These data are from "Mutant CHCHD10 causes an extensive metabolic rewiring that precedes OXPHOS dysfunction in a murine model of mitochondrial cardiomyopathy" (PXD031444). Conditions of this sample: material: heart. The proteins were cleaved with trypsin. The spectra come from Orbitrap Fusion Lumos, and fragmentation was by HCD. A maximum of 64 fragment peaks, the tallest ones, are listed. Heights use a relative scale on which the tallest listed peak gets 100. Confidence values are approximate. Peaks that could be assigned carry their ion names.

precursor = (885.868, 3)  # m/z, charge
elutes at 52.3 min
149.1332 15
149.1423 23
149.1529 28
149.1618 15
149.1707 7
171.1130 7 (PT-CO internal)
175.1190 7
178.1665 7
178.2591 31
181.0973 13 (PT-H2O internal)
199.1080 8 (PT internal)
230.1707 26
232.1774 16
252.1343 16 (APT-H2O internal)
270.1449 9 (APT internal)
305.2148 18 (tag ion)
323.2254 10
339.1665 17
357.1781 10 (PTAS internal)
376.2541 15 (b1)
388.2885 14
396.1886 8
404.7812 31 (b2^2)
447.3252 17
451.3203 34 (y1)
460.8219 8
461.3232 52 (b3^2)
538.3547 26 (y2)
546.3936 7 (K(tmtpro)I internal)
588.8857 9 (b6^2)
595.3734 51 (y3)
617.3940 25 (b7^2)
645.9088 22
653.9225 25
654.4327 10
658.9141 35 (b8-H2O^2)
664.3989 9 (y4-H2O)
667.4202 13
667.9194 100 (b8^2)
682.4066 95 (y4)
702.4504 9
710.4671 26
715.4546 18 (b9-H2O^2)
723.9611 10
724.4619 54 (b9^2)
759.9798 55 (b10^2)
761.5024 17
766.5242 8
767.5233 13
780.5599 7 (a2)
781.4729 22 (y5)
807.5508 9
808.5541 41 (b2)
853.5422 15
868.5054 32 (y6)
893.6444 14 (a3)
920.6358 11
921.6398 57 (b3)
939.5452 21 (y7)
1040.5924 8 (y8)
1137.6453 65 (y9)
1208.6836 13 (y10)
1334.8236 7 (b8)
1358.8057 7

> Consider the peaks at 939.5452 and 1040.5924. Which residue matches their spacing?
The gap amounts to 101.0472; the matching residue is threonine (T) at residue mass 101.0477.

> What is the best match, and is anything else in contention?
(tmtpro)-AK(tmtpro)IPGTGTLAPTASVSGSK(tmtpro)
Posterior probability: 99%